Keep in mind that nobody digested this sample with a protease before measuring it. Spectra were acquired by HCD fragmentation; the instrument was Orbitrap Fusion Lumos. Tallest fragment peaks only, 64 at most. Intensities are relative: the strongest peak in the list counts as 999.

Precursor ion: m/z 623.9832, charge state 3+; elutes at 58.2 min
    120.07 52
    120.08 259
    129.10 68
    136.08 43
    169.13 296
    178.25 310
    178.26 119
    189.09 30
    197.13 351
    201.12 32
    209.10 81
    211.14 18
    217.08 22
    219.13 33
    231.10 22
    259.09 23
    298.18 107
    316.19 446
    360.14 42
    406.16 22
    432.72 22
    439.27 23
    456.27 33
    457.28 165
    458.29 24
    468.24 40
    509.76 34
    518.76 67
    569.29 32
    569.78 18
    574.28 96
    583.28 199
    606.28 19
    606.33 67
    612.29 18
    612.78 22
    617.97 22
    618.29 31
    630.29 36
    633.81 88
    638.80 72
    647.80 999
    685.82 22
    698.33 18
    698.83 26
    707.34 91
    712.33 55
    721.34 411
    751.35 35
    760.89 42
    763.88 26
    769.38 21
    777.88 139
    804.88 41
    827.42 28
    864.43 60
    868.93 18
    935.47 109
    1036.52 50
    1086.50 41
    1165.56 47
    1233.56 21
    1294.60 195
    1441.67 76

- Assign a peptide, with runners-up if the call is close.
  AHGERAELATEEFLPVT [0.99]

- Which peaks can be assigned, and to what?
    120.07 y1
  120.08 immonium F
  169.13 int PV-CO
  197.13 int PV
  201.12 y2-H2O
  209.10 b2
  211.14 int LP
  219.13 y2
  231.10 int TE
  259.09 int EE
  298.18 y3-H2O
  316.19 y3
  360.14 int TEE
  406.16 int EEF
  432.72 b8++
  468.24 b9++
  509.76 b10-H2O++
  518.76 b10++
  574.28 b11-H2O++
  583.28 b11++
  638.80 b12-H2O++
  647.80 b12++
  712.33 b13-H2O++
  721.34 b13++
  751.35 b7
  777.88 b14++
  864.43 b8
  935.47 b9
  1036.52 b10
  1165.56 b11
  1294.60 b12
  1441.67 b13